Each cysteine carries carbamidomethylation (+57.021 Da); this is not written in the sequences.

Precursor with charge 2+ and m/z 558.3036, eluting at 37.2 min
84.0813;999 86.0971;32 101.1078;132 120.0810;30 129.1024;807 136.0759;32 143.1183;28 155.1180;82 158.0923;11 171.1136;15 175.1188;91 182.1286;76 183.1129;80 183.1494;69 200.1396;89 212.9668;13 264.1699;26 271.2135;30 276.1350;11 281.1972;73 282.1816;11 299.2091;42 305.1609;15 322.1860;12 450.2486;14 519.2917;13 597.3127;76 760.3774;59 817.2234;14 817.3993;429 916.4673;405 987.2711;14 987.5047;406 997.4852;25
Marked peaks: imm. K-NH3 (84.0813), y6 (817.3993), y8 (987.5047), y7 (916.4673), a1 (101.1078), y1 (175.1188), b2 (200.1396), b2-NH3 (183.1129), y4 (597.3127), b2-H2O (182.1286), b3-H2O (281.1972), y5 (760.3774), b3 (299.2091), imm. Y (136.0759), imm. F (120.0810), a3 (271.2135), internal AV-CO (143.1183), y2-NH3 (305.1609), internal AV (171.1136), y3 (450.2486), b5 (519.2917), y2 (322.1860), internal FQ (276.1350), y1-NH3 (158.0923), b3-NH3 (282.1816)
Peptide call: KAVGYFQFR
How sure: very high
Modified residues: none
Molecular formula: C54H78N14O12
Monoisotopic mass: 1114.5924 Da
Share of listed intensity explained: 75%
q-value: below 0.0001
Order not fixed by the main ion series: none

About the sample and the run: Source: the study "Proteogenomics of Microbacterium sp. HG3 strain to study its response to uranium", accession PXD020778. Species of origin: Microbacterium sp. Conditions of this sample: strain: HG3. Digestion enzyme: trypsin. Instrument for these spectra: Q Exactive HF.